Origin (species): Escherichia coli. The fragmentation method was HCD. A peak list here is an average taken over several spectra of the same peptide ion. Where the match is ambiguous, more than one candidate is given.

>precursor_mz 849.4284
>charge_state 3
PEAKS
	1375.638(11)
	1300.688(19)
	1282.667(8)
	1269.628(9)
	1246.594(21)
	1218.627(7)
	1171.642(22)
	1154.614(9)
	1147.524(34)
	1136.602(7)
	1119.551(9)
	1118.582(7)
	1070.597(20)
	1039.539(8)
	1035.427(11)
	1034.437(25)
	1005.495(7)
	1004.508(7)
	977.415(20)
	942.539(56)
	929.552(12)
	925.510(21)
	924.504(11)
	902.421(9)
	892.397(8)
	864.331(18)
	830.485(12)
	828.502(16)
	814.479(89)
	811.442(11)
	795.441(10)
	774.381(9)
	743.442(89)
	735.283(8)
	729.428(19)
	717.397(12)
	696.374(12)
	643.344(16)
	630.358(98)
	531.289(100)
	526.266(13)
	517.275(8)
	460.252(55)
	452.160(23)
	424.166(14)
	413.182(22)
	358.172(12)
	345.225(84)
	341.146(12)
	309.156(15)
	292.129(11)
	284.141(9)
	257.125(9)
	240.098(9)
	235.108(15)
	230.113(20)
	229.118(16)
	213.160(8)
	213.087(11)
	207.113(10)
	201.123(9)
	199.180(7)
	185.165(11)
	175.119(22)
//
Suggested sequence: YAGC[Carbamidomethyl]PWELGLVETQQALVAN[Deamidated]GLR (99%)
Share of listed intensity explained: 79%; Taxon: Escherichia coli; Residues whose order the peaks leave open: Y1-A2, P5-E7, G21-L22
Labelled peaks:
y1 175.119
internal-LV-CO 185.165
internal-VE-CO 201.123
a2 207.113
internal-LV 213.160
internal-VE 229.118
internal-TQ 230.113
b2 235.108
internal-QQ 257.125
internal-PW 284.141
b3 292.129
y3 345.225
internal-TQQ 358.172
internal-PWE 413.182
a4 424.166
b4 452.160
y4 460.252
internal-PWEL 526.266
y5 531.289
y6 630.358
internal-PWELGL 696.374
y7 743.442
y8 814.479
b7 864.331
y9-NH3 925.510
y9 942.539
b8 977.415
b9 1034.437
b9 13C 1035.427
y10 1070.597
b10 1147.524
y11-NH3 1154.614
y11 1171.642
b11 1246.594
y12-H2O 1282.667
y12 1300.688
b12 1375.638